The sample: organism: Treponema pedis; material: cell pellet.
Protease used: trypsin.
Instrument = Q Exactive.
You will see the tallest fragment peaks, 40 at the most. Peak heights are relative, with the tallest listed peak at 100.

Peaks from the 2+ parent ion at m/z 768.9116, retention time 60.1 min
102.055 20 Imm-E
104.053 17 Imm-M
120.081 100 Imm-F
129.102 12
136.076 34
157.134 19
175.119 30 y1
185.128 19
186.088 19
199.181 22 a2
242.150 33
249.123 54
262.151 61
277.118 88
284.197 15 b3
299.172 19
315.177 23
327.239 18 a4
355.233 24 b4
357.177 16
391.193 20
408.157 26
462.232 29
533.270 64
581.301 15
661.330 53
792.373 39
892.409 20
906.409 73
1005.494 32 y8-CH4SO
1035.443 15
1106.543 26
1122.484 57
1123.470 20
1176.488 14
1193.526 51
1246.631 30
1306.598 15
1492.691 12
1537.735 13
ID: ILGAILFEQTM[Oxidation]ER
Reliability: probable
Modified residues: oxidation on M11
Molecular formula: C68H113N17O21S
Calculated monoisotopic mass: 1535.8018 Da
Precursor error: +4.5 ppm
Explained intensity: 22%
Cleavages seen: 3 of 12
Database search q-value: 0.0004
Protein match: Fructose-bisphosphate aldolase class 1 (fda, S5ZL84)